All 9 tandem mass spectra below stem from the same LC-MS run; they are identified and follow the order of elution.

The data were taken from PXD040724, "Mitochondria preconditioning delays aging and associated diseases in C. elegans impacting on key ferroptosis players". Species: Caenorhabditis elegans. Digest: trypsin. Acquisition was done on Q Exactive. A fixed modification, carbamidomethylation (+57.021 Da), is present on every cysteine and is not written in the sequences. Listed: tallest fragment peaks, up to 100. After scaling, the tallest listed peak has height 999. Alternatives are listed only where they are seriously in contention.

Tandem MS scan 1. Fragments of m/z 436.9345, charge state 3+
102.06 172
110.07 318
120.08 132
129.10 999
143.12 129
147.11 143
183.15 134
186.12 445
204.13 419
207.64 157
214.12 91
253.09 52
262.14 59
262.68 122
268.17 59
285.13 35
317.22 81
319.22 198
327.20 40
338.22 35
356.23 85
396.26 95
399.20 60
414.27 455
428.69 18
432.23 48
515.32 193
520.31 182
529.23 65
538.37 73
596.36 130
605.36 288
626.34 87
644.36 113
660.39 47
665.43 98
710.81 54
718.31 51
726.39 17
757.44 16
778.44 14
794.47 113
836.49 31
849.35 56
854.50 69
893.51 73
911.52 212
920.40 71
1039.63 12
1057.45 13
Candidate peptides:
* VGLKGPLETPIGK (99%)
Calculated mass: 1307.7813 Da | Measured neutral mass: 1307.782 Da
Fragment assignments: imm. E at 102.06 | a2 at 129.10 | y1 at 147.11 | y2-H2O at 186.12 | y2 at 204.13 | y4++ at 207.64 | b6-NH3++ at 268.17 | y3 at 317.22 | int. GLKG at 356.23 | y4-H2O at 396.26 | y4 at 414.27 | y5 at 515.32 | y10++ at 520.31 | y12-H2O++ at 596.36 | y12++ at 605.36 | y6-H2O at 626.34 | y6 at 644.36 | b7 at 665.43 | y7 at 757.44 | b8 at 794.47 | y8-H2O at 836.49 | y8 at 854.50 | y9-H2O at 893.51 | y9 at 911.52

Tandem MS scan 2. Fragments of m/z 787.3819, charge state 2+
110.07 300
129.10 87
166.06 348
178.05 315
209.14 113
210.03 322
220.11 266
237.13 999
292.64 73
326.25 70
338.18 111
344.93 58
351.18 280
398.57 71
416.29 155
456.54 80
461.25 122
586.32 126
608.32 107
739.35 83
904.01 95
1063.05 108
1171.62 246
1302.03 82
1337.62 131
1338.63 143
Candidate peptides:
* VHNVADAQMFWQK (90%)
Calculated mass: 1572.7507 Da | Measured neutral mass: 1572.749 Da
Fragment assignments: imm. H at 110.07 | y1-H2O at 129.10 | a2 at 209.14 | b2 at 237.13 | b3 at 351.18 | y3 at 461.25 | y4 at 608.32 | y5 at 739.35 | y11 at 1337.62 | y11 13C at 1338.63

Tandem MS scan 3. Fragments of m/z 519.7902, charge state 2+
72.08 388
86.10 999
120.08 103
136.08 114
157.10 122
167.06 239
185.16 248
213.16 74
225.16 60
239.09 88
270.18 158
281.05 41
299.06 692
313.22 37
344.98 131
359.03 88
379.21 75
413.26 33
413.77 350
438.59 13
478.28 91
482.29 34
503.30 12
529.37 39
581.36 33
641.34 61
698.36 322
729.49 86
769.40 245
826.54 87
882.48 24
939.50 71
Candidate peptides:
* VGLAGYVFGR (99%)
Calculated mass: 1037.5658 Da | Measured neutral mass: 1037.566 Da
Fragment assignments: imm. V at 72.08 | imm. L/I at 86.10 | imm. F at 120.08 | imm. Y at 136.08 | b2 at 157.10 | b3 at 270.18 | y3 at 379.21 | y4 at 478.28 | y5 at 641.34 | y6 at 698.36 | y7 at 769.40 | y8 at 882.48 | y9 at 939.50
Probably mixed in: VIPSIAIVVK [z=2] - b2 at 213.16 | y5 at 529.37 | b6 at 581.36 | y7 at 729.49 | y8 at 826.54

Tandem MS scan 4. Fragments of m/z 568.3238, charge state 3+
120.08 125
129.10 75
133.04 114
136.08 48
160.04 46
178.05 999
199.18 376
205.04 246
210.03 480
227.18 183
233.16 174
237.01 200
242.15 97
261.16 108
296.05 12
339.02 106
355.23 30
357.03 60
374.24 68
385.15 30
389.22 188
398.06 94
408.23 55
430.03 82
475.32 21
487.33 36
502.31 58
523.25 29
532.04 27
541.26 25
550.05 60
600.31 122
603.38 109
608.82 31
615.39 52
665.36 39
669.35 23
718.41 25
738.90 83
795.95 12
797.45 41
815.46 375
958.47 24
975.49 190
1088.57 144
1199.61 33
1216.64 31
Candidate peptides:
* IIFLQICPDGASIKK (99%)
Calculated mass: 1701.9488 Da | Measured neutral mass: 1701.950 Da
Fragment assignments: imm. F at 120.08 | y1-H2O at 129.10 | imm. C(cam) at 133.04 | a2 at 199.18 | b2 at 227.18 | int. LQI at 355.23 | b3 at 374.24 | int. FLQ at 389.22 | y8++ at 408.23 | y4 at 475.32 | b4 at 487.33 | int. PDGASI at 541.26 | y11-NH3++ at 600.31 | y6 at 603.38 | y11++ at 608.82 | b5 at 615.39 | y12++ at 665.36 | y7 at 718.41 | y13++ at 738.90 | y8-H2O at 797.45 | y8 at 815.46 | y9-NH3 at 958.47 | y9 at 975.49 | y10 at 1088.57 | y11-NH3 at 1199.61 | y11 at 1216.64

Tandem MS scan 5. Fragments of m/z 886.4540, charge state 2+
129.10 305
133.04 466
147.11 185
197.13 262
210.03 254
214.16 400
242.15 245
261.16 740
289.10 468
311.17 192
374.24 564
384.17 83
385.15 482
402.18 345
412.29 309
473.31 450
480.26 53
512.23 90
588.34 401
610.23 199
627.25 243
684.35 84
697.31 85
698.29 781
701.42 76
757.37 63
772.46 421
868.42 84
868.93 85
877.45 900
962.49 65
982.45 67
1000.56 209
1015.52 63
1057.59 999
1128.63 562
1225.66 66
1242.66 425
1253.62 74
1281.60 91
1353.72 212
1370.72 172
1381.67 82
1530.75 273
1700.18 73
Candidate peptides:
* QLCQNAGLDALDVLNK (99%)
Calculated mass: 1770.8934 Da | Measured neutral mass: 1770.893 Da
Fragment assignments: y1-H2O at 129.10 | imm. C(cam) at 133.04 | y1 at 147.11 | a2 at 214.16 | b2 at 242.15 | y2 at 261.16 | int. CQ at 289.10 | y3 at 374.24 | b3-H2O at 384.17 | b3-NH3 at 385.15 | b3 at 402.18 | y4 at 473.31 | b4-H2O at 512.23 | y5 at 588.34 | b5-NH3 at 627.25 | b6-H2O at 697.31 | b6-NH3 at 698.29 | y6 at 701.42 | y14-NH3++ at 757.37 | y7 at 772.46 | precursor-H2O++ at 877.45 | b9-H2O at 982.45 | y9 at 1000.56 | y10 at 1057.59 | y11 at 1128.63 | y12-NH3 at 1225.66 | y12 at 1242.66 | b12-H2O at 1281.60 | y13-NH3 at 1353.72 | y13 at 1370.72 | y14 at 1530.75

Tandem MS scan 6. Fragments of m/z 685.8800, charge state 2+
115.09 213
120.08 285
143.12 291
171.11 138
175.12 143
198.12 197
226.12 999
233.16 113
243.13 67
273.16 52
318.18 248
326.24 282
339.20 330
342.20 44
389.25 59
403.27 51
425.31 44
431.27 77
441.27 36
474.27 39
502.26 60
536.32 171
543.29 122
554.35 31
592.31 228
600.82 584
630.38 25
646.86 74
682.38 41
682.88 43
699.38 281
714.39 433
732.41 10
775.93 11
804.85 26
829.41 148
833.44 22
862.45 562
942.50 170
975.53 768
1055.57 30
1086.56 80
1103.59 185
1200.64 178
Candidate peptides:
* AVPQLYYFTIR (99%)
Calculated mass: 1369.7394 Da | Measured neutral mass: 1369.745 Da
Fragment assignments: imm. F at 120.08 | a2 at 143.12 | b2 at 171.11 | y1 at 175.12 | int. PQ-CO at 198.12 | int. PQ at 226.12 | int. PQL at 339.20 | y3 at 389.25 | int. PQLY at 502.26 | y4 at 536.32 | y8-H2O++ at 543.29 | y9-NH3++ at 592.31 | y9++ at 600.82 | y5 at 699.38 | y6 at 862.45 | y7 at 975.53 | y8-NH3 at 1086.56 | y8 at 1103.59 | y9 at 1200.64

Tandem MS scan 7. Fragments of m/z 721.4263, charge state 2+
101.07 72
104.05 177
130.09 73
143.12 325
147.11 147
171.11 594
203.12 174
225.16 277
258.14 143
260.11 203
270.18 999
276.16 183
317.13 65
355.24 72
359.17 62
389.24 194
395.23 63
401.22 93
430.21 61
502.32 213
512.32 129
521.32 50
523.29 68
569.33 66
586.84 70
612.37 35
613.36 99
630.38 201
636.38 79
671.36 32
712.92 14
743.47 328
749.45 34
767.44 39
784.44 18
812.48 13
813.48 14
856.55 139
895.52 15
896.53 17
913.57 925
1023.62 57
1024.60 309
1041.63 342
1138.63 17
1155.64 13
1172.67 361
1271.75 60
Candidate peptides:
* GLVMQGLLQLLEK (99%)
Calculated mass: 1440.8374 Da | Measured neutral mass: 1440.838 Da
Fragment assignments: imm. Q at 101.07 | imm. M at 104.05 | y1-NH3 at 130.09 | a2 at 143.12 | y1 at 147.11 | b2 at 171.11 | y2-H2O at 258.14 | int. MQ at 260.11 | b3 at 270.18 | y2 at 276.16 | int. MQG at 317.13 | int. LLQ at 355.24 | int. VMQ at 359.17 | y3 at 389.24 | b4 at 401.22 | int. MQGL at 430.21 | y4 at 502.32 | y9-H2O++ at 512.32 | y9++ at 521.32 | y10++ at 586.84 | y5-H2O at 612.37 | y5-NH3 at 613.36 | y5 at 630.38 | y11++ at 636.38 | precursor-NH3++ at 712.92 | y6 at 743.47 | b8 at 812.48 | y7 at 856.55 | y8 at 913.57 | y9-H2O at 1023.62 | y9-NH3 at 1024.60 | y9 at 1041.63 | y10-NH3 at 1155.64 | y10 at 1172.67

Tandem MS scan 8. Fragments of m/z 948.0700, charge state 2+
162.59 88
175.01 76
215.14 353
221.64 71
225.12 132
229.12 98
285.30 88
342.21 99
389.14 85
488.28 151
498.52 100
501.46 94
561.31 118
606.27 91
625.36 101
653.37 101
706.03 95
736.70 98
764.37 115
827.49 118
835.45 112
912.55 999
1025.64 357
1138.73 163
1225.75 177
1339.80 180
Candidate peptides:
* TLVELNSIIPTLLNLNK (90%)
Calculated mass: 1894.1139 Da | Measured neutral mass: 1894.125 Da
Fragment assignments: b2 at 215.14 | int. VE at 229.12 | int. LVE at 342.21 | y4 at 488.28 | y8 at 912.55 | y9 at 1025.64 | y11 at 1225.75 | y12 at 1339.80

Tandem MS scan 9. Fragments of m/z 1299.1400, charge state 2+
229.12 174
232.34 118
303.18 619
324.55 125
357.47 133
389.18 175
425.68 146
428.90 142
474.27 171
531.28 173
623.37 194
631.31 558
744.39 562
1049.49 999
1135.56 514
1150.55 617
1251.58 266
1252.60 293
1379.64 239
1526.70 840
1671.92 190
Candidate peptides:
* DLVPGSFIEIFQTTPEYELDQR (90%)
Calculated mass: 2596.2697 Da | Measured neutral mass: 2596.265 Da
Fragment assignments: b2 at 229.12 | y2 at 303.18 | int. PGSF at 389.18 | y4 at 531.28 | y8 at 1049.49 | y19++ at 1135.56 | y9 at 1150.55 | y10 at 1251.58 | y11 at 1379.64 | y12 at 1526.70